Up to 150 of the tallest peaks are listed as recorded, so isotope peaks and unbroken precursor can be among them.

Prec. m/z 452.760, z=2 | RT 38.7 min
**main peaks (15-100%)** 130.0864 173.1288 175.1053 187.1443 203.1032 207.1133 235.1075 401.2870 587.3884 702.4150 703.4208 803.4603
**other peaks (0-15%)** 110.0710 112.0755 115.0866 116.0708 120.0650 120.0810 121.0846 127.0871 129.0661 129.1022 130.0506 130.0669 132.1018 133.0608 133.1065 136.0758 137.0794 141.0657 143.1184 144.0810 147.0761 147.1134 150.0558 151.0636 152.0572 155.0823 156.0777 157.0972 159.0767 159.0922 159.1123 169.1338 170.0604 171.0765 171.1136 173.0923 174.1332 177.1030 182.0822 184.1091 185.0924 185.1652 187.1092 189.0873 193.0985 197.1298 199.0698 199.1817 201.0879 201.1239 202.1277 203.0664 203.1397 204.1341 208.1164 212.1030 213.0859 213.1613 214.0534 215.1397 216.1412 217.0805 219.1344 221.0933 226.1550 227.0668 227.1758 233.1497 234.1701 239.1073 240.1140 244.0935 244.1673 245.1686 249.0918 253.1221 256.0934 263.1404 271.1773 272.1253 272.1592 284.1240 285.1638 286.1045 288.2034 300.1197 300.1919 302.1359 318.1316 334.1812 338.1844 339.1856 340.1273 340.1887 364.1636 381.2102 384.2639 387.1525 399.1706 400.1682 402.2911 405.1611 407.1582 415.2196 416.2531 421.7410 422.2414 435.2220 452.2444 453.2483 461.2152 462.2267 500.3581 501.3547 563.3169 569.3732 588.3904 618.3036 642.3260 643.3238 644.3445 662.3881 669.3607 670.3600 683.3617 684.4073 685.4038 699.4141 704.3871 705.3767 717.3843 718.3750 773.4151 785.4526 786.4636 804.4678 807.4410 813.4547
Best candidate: TTDSVLIR [0.99]
Modified residues: none | Chemical formula: C38H69N11O14 | Calculated mass: 903.5025 Da | Bond coverage: 6 of 7 | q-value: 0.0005 | Source protein: Annexin A4 isoform X1 (anxa4, A0AC58GJ28) | Residues: 265-272 | Taxon: Danio rerio | Neutral mass: 903.505 Da
Assigned peaks: 159.1123 -> int SV-CO; 175.1053 -> a2+; 185.0924 -> b2-H2O+; 185.1652 -> int VL-CO; 187.1092 -> int SV; 189.0873 -> int TD-CO; 199.0698 -> int TD-H2O; 199.1817 -> int LI-CO; 203.0664 -> int DS; 203.1032 -> b2+; 213.1613 -> int VL; 217.0805 -> int TD; 227.1758 -> int LI; 271.1773 -> y2-NH3+; 284.1240 -> int DSV-H2O; 288.2034 -> y2+; 300.1197 -> b3-H2O+; 300.1919 -> int SVL; 302.1359 -> int DSV; 318.1316 -> b3+; 384.2639 -> y3-NH3+; 387.1525 -> b4-H2O+; 401.2870 -> y3+; 402.2911 -> y3+ iso1; 405.1611 -> b4+; 415.2196 -> int DSVL; 500.3581 -> y4+; 569.3732 -> y5-H2O+; 587.3884 -> y5+; 588.3904 -> y5+ iso1; 684.4073 -> y6-H2O+; 702.4150 -> y6+; 703.4208 -> y6+ iso1; 785.4526 -> y7-H2O+; 803.4603 -> y7+; 804.4678 -> y7+ iso1

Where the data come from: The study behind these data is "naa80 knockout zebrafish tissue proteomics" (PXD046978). The sample under study is from Danio rerio. Sample conditions: material: gut; genotype: wild type. The protease here was trypsin. Tandem mass spectra were obtained on Orbitrap Exploris 480 by means of HCD fragmentation.